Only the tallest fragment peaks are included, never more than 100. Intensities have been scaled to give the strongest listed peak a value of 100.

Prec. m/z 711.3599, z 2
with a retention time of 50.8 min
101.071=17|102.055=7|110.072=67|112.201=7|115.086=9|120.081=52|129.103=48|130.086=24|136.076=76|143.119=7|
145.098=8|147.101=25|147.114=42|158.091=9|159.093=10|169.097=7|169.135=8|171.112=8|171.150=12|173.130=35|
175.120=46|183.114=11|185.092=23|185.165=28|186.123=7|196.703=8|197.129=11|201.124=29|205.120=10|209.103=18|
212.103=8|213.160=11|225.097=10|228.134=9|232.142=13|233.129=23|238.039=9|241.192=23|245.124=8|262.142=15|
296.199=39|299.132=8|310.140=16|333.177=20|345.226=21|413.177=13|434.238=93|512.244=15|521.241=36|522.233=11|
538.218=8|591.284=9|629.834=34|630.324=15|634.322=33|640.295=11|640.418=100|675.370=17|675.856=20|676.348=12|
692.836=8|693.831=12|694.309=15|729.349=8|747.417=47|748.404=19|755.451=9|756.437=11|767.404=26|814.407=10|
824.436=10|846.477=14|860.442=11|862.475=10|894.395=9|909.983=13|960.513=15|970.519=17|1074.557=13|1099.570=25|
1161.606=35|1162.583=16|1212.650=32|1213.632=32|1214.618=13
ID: YPSNNVLLGMADK - secure, 99%
Modified residues: none | Backbone bonds with an ion: 11 of 12 | From protein: Ubiquinone biosynthesis monooxygenase COQ6, mitochondrial (COQ6, P53318) | Species: Saccharomyces cerevisiae | Observed mass: 1420.705 Da | Residues whose order the peaks leave open: G9-M10
Labelled peaks:
129.103,y1-H2O
130.086,y1-NH3
136.076,Imm-Y
147.114,y1
233.129,a2
262.142,y2
333.177,y3
413.177,internal-PSNN
521.241,y5
629.834,y12++
634.322,y6
747.417,y7
846.477,y8
960.513,y9
1074.557,y10
1161.606,y11

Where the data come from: Species of origin: Saccharomyces cerevisiae. Sample details: material: mitochondria; genotype: fmp40 deletion; method: Orbitrap Exploris 480, DDA positive mode. Digestion enzyme: trypsin. The fragments were produced by HCD.